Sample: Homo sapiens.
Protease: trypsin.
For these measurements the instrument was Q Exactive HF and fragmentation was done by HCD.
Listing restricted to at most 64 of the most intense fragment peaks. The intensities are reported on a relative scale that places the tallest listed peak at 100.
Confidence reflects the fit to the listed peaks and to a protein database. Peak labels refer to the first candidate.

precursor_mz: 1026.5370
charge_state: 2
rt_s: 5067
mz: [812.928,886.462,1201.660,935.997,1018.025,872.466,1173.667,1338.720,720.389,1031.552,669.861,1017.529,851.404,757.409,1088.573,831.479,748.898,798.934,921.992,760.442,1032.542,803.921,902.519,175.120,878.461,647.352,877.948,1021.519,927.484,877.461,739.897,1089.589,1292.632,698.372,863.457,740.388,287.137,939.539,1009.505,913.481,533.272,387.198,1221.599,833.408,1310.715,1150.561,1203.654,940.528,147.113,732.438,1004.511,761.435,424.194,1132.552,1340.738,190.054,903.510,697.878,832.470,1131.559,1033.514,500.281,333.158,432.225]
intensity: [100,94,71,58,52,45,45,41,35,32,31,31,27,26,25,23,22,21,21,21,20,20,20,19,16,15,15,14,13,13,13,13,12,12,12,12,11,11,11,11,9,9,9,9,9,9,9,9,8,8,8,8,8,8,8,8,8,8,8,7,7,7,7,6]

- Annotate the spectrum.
  851.404 y7
1021.519 y9 +GI
1150.561 y10 +E
1221.599 y11 +A
1292.632 y12 +A
387.198 b3 +RTE
500.281 b4 +L
647.352 b5 +F
760.442 b6 +I
831.479 b7 +A
902.519 b8 +A
1031.552 b9 +E
1088.573 b10 +G
1201.660 b11 +I
1338.720 b12 +H
669.861 b12²⁺
720.389 b13²⁺ +T
748.898 b14²⁺ +G
812.928 b15²⁺ +Q
886.462 b16²⁺ +F
935.997 b17²⁺ +V
833.408 y7-H2O
1132.552 y10-H2O
739.897 b14-H2O²⁺
740.388 b14-NH3²⁺
803.921 b15-H2O²⁺
877.461 b16-H2O²⁺
877.948 b16-NH3²⁺
927.484 b17-NH3²⁺
732.438 a6
1173.667 a11
1017.529 parent-H2O²⁺
1018.025 parent-NH3²⁺
287.137 internal-TGQ
333.158 internal-GQF
424.194 internal-HTGQ
432.225 internal-GQFV

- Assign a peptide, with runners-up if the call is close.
  RTELFIAAEGIHTGQFVY (prob. 99%)